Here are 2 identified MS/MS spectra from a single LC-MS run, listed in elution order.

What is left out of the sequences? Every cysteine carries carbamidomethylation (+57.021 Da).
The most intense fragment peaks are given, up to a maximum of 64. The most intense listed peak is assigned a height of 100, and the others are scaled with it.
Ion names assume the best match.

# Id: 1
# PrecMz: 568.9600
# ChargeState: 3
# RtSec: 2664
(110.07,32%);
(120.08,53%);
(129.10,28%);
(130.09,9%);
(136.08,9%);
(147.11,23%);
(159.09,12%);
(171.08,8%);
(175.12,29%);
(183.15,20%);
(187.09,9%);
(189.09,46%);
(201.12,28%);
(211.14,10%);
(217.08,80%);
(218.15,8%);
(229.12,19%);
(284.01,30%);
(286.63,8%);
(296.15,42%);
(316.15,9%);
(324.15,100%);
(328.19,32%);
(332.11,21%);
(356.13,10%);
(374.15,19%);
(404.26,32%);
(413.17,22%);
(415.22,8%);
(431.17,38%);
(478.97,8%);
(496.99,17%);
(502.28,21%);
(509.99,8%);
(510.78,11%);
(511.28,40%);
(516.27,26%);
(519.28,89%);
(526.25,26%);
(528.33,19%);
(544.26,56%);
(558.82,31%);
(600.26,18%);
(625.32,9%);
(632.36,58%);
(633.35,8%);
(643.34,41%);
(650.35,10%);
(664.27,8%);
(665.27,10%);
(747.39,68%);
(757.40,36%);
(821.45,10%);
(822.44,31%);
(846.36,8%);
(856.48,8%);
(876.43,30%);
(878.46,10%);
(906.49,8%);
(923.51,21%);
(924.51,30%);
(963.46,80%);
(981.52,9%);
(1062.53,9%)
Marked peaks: 147.11 -> y1 +K, 404.26 -> y4 +GTV, 519.28 -> y5 +N[+0.9840], 632.36 -> y6 +L, 747.39 -> y7 +D, 876.43 -> y8 +E, 963.46 -> y9 +S, 1062.53 -> y10 +V, 217.08 -> b2 +SE, 316.15 -> b3 +V, 431.17 -> b4 +D, 544.26 -> b5 +I, 643.34 -> b6 +V, 129.10 -> y1-H2O, 130.09 -> y1-NH3, 413.17 -> b4-H2O, 526.25 -> b5-H2O, 625.32 -> b6-H2O, 189.09 -> a2, 516.27 -> a5, 201.12 -> int(TV), 229.12 -> int(EV), 328.19 -> int(VDI), 332.11 -> int(SED), 415.22 -> int(VVSE)
Proposed sequence: SEVDIVVSEDLN[+0.9840]GTVK
P(correct): 90%
Formula: C72H121N17O30
Share of listed intensity explained: 53%
Observed mass: 1703.858 Da

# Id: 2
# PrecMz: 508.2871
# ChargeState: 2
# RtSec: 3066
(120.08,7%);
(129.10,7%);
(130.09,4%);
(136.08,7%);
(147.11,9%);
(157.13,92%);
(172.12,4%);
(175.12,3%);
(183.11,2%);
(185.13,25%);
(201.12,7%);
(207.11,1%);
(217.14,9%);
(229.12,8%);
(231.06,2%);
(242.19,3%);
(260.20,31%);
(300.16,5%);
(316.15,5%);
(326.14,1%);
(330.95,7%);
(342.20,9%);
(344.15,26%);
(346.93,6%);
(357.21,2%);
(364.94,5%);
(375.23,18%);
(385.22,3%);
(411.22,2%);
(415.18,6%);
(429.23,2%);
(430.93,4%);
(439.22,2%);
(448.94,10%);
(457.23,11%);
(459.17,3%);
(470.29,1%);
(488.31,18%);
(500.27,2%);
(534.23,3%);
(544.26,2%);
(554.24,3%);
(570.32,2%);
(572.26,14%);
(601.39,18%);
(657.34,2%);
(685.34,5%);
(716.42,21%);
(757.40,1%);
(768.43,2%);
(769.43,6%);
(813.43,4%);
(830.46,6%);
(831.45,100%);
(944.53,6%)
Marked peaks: 147.11 -> y1 +K, 260.20 -> y2 +L, 375.23 -> y3 +N[+0.9840], 488.31 -> y4 +L, 601.39 -> y5 +I, 716.42 -> y6 +D, 831.45 -> y7 +D, 944.53 -> y8 +L, 185.13 -> b2 +AL, 300.16 -> b3 +D, 415.18 -> b4 +D, 129.10 -> y1-H2O, 130.09 -> y1-NH3, 242.19 -> y2-H2O, 357.21 -> y3-H2O, 470.29 -> y4-H2O, 813.43 -> y7-H2O, 157.13 -> a2, 201.12 -> int(LD-CO), 229.12 -> int(LD), 231.06 -> int(DD), 342.20 -> int(DIL), 344.15 -> int(LDD), 457.23 -> int(LDDI)
Proposed sequence: ALDDILN[+0.9840]LK
P(correct): 99%
Formula: C45H78N10O16
Share of listed intensity explained: 77%
Observed mass: 1014.560 Da

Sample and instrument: The biological material was derived from Homo sapiens. The digest was prepared with trypsin. Fragmentation mode: HCD.